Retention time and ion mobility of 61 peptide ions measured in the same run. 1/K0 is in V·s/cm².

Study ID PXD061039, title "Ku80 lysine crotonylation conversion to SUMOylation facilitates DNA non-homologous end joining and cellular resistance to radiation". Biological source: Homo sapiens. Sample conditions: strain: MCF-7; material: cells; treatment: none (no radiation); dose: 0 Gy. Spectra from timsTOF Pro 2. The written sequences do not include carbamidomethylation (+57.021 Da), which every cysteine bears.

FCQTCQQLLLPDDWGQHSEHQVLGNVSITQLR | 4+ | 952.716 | 65.7 min | 1.099
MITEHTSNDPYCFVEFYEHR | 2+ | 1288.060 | 48.5 min | 1.315
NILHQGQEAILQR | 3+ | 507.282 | 24.7 min | 0.813
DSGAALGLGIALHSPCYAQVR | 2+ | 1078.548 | 55.1 min | 1.340
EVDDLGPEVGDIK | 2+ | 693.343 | 35.4 min | 0.992
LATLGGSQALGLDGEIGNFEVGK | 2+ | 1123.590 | 69.0 min | 1.250
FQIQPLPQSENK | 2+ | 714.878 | 30.7 min | 1.002
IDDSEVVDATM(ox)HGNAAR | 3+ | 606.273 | 17.3 min | 0.827
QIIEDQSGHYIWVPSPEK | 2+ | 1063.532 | 43.9 min | 1.268
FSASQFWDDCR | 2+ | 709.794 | 43.4 min | 0.973
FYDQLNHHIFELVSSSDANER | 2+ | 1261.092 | 52.5 min | 1.328
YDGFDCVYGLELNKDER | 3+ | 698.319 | 48.3 min | 0.976
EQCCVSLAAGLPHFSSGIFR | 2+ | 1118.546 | 64.7 min | 1.278
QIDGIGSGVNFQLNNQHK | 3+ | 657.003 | 35.7 min | 0.934
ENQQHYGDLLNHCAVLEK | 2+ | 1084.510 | 27.8 min | 1.213
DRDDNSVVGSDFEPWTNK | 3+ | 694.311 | 43.6 min | 0.859
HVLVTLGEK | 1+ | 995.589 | 12.6 min | 1.128
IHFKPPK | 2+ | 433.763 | 4.5 min | 0.789
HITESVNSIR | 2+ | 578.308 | 7.7 min | 0.932
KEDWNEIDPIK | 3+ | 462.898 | 31.4 min | 0.778
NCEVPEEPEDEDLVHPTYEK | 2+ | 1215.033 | 32.0 min | 1.254
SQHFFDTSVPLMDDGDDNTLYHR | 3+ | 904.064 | 53.4 min | 0.996
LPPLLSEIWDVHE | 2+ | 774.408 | 82.4 min | 1.062
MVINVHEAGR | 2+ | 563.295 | 11.0 min | 0.912
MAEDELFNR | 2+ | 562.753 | 26.5 min | 0.883
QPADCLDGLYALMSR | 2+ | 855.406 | 71.6 min | 1.093
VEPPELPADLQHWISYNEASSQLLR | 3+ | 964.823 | 79.2 min | 1.007
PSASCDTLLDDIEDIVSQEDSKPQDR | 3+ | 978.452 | 79.7 min | 1.120
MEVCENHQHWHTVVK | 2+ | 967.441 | 8.2 min | 1.160
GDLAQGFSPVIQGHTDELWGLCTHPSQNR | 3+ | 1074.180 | 59.7 min | 1.207
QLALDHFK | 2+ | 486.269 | 17.2 min | 0.851
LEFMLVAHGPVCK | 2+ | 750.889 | 42.8 min | 1.079
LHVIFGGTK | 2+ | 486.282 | 17.0 min | 0.832
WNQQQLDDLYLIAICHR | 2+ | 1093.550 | 70.1 min | 1.268
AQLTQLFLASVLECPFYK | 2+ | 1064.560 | 86.3 min | 1.247
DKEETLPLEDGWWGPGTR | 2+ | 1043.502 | 60.1 min | 1.188
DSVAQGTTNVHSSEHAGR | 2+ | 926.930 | 4.3 min | 1.122
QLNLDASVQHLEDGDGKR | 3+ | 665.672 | 28.4 min | 0.929
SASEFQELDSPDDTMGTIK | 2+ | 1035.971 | 45.8 min | 1.178
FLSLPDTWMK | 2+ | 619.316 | 65.4 min | 0.941
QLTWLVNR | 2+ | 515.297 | 37.5 min | 0.863
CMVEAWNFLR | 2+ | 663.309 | 61.9 min | 0.950
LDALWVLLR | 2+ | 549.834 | 78.7 min | 0.888
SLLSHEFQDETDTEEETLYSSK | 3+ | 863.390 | 46.8 min | 0.978
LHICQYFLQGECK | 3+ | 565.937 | 37.9 min | 0.803
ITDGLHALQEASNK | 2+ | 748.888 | 20.1 min | 1.048
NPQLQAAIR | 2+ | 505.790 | 14.2 min | 0.847
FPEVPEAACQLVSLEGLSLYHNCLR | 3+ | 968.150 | 79.7 min | 1.185
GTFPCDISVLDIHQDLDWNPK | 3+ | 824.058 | 74.4 min | 0.954
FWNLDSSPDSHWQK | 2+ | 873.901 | 38.4 min | 1.115
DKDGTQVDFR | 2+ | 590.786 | 8.1 min | 0.927
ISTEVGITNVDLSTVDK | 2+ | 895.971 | 49.6 min | 1.138
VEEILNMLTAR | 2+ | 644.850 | 59.5 min | 0.952
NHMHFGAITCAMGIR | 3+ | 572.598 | 31.4 min | 0.832
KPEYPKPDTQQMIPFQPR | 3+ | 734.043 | 33.3 min | 0.904
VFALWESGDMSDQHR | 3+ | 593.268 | 42.4 min | 0.865
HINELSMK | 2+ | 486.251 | 6.8 min | 0.854
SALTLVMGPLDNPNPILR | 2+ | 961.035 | 78.5 min | 1.175
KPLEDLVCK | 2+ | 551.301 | 14.4 min | 0.887
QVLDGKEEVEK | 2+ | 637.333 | 6.9 min | 0.990
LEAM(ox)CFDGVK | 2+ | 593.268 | 19.4 min | 0.894